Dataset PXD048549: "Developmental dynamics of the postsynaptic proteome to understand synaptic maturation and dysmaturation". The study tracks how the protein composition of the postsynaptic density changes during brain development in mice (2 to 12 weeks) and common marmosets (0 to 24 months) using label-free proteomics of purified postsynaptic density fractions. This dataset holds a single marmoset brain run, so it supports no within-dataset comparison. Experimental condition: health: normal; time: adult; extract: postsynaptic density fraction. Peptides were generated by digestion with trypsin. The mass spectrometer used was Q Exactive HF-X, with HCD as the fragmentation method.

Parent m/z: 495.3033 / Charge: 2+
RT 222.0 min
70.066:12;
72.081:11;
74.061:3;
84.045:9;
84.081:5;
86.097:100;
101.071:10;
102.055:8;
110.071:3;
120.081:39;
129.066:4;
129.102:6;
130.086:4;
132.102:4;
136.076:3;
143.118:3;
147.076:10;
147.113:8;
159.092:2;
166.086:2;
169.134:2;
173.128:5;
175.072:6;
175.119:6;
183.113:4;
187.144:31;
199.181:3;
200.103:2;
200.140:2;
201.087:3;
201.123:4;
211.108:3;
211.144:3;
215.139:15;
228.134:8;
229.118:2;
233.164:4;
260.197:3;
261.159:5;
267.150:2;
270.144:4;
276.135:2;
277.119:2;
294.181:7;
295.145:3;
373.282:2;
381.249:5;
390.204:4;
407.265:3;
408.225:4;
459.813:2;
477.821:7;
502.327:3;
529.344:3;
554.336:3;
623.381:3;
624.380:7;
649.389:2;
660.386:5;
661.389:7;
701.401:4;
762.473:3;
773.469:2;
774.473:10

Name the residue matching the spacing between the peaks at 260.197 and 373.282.
Spacing 113.085 -> leucine or isoleucine (L/I), residue mass 113.084.

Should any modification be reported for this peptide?
No, none to report.

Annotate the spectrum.
- 147.113: y1 +K
- 260.197: y2 +L
- 373.282: y3 +I
- 502.327: y4 +E
- 649.389: y5 +F
- 762.473: y6 +L
- 228.134: b2 +LN
- 129.102: y1-H2O
- 130.086: y1-NH3
- 211.108: b2-NH3
- 200.140: a2
- 390.204: internal LFE
- 84.045: E-H2O immonium
- 84.081: K-NH3 immonium
- 86.097: L/I immonium
- 102.055: E immonium
- 120.081: F immonium

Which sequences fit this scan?
LNLFEILK - 99%